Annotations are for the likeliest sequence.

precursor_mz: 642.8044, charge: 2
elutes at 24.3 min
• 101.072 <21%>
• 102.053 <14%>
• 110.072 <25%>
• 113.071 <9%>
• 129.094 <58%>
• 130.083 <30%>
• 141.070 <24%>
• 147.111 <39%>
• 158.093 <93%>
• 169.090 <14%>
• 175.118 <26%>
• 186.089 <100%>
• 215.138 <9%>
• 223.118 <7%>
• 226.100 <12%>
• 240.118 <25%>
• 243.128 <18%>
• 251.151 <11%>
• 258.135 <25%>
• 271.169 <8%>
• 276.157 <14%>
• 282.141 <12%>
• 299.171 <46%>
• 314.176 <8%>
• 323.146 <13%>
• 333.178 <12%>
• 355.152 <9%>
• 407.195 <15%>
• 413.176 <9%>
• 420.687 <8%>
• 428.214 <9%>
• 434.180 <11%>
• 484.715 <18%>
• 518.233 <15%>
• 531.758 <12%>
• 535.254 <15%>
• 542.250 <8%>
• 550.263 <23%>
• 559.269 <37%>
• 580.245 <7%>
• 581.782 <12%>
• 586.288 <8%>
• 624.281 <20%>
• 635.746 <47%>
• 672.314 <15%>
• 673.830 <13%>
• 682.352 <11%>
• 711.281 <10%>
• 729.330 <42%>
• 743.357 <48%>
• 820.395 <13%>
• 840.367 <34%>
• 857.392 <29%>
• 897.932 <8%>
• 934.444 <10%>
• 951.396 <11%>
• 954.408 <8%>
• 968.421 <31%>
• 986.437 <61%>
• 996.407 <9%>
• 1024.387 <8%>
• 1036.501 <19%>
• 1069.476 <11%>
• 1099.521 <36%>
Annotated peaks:
- 101.072: imm Q
- 110.072: imm H
- 147.111: y1
- 158.093: a2
- 186.089: b2
- 276.157: y2
- 282.141: b3-NH3
- 299.171: b3
- 323.146: internal QGH
- 407.195: y3
- 420.687: y7-NH3^2+
- 428.214: b4
- 484.715: y8-H2O^2+
- 518.233: y4-NH3
- 535.254: y4
- 550.263: y9^2+
- 672.314: y5
- 729.330: y6
- 840.367: y7-NH3
- 857.392: y7
- 968.421: y8-H2O
- 986.437: y8
- 1099.521: y9
Candidates, best first: {"NALEQGHQMEK": "almost certain, 99%"}
Calculated monoisotopic mass: 1283.5928 Da | Share of listed intensity explained: 52% | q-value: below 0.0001 | Order not fixed by the main ion series: N1-A2

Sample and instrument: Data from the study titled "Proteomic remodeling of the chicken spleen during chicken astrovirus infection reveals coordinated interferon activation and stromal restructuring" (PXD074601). Sample organism: Gallus gallus. The sample: strain: specific-pathogen-free White Leghorn; material: spleen; time: 4 days post-infection. enzyme=trypsin. These spectra were measured on Q Exactive.